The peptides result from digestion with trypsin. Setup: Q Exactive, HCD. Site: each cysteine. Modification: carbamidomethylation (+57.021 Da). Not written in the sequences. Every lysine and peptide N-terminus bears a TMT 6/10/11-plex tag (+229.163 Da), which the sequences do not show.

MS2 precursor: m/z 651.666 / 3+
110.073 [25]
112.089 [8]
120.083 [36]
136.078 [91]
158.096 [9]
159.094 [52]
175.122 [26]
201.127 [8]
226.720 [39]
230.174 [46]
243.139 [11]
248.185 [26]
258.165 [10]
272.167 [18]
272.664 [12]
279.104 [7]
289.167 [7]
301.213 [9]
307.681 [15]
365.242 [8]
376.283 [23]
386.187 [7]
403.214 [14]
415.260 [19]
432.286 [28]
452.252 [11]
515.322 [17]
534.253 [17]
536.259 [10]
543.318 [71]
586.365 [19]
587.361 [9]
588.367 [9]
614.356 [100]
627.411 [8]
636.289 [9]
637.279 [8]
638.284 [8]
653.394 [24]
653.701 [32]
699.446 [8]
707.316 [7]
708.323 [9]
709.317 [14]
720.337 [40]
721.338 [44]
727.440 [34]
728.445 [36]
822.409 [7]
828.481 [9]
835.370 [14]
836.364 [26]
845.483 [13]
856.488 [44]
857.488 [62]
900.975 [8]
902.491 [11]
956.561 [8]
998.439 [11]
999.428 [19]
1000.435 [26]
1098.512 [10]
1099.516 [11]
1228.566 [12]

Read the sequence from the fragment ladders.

Taking the precursor at m/z 651.666 with its charge of 3+, we get a neutral mass of 1951.976 Da.

Beginning at water plus a proton (19.018), read the y ions from the C-terminus:
y1 175.122: +156.104 = R
y2 289.167: +114.045 = N
y3 403.214: +114.047 = N
y4 534.253: +131.039 = M
y5 720.337: +186.084 = W
y6 835.370: +115.033 = D
y7 998.439: +163.069 = Y
What is left from the last y ion to MH+: 954.54 = a gap of unknown composition

For the b series, read from the N-terminus and start from a proton (1.007):
b1 301.213: +300.206 = A with the terminal +229.16
b2 415.260: +114.047 = N
b3 543.318: +128.058 = Q
b4 614.356: +71.038 = A
b5 727.440: +113.084 = L/I
b6 856.488: +129.048 = E

The complement of y 998.439 lies 99.06 from b 856.488: V

The peptide ANQALEVYDWMNNR is the match, with a theoretical mass of 1951.941 Da. The mass differences alone cannot distinguish L from I.

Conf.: 0.99
Peak assignments:
175.122	y1 +R
289.167	y2 +N
403.214	y3 +N
534.253	y4 +M
720.337	y5 +W
835.370	y6 +D
998.439	y7 +Y
301.213	b1 +A
415.260	b2 +N
543.318	b3 +Q
614.356	b4 +A
727.440	b5 +L
856.488	b6 +E
158.096	y1-NH3
386.187	y3-NH3
515.322	a3
586.365	a4
699.446	a5
828.481	a6
243.139	LE internal
279.104	YD internal
112.089	immonium R-NH3
136.078	immonium Y
159.094	immonium W
230.174	whole tag
587.361	a4+i